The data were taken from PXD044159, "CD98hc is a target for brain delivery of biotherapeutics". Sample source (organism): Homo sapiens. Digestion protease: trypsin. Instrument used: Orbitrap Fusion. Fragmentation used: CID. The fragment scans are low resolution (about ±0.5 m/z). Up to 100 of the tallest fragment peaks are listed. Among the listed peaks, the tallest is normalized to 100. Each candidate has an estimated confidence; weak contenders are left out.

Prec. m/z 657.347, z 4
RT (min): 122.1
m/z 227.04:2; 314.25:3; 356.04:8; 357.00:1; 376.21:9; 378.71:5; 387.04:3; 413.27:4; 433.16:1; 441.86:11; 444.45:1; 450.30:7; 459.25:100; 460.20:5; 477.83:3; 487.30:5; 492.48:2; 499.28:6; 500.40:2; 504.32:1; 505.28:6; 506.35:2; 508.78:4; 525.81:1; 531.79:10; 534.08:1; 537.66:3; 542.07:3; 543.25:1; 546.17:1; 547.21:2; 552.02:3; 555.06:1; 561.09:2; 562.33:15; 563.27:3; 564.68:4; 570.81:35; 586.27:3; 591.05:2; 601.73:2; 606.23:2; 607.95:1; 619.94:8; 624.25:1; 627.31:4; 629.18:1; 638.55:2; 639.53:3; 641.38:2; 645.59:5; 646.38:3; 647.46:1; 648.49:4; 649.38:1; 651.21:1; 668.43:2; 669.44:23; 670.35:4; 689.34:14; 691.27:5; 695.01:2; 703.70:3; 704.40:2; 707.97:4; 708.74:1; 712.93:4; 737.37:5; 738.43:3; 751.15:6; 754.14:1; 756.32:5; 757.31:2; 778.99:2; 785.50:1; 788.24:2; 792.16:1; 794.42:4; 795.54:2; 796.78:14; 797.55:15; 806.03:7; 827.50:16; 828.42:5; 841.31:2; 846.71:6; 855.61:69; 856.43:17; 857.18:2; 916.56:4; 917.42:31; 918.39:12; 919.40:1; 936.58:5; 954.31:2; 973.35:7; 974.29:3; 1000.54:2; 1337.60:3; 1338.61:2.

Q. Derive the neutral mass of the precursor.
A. 2625.359 Da. Working: subtract the proton mass 1.00728 from the m/z, then multiply by 4.

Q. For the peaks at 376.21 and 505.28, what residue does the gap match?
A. The gap amounts to 129.07; the matching residue is glutamate (E) at residue mass 129.04.

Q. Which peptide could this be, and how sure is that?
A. (+229.16)-VAVQEC(+57.02)GPPAVSWVPEEGEK(+229.16)
Confidence: 0.99
Next best: nothing close

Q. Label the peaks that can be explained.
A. {"y1": 376.21, "y2": 505.28, "y3": 562.33, "y4": 691.27, "y6": 917.42, "y6++": 459.25, "y7++": 508.78, "y8++": 601.73, "y10++": 695.01, "y12++": 778.99, "y13++": 827.50, "b3": 499.28, "b4": 627.31, "b5": 756.32, "b6": 916.56, "b7": 973.35, "b10++": 619.94, "b11": 1337.60, "b11++": 669.44, "b12++": 712.93, "b13++": 806.03, "b14++": 855.61, "b13-H2O++": 796.78, "b3 isotope": 500.40, "y2 isotope": 506.35, "y3 isotope": 563.27, "b5 isotope": 757.31, "y6 isotope": 918.39, "b7 isotope": 974.29, "b11 isotope": 1338.61}

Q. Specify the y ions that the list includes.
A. y1, y2, y3, y4, y6, y7, y8, y10, y12 and y13.

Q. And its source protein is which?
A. Sodium- and chloride-dependent betaine transporter (SLC6A12, P48065), residues 5 to 24.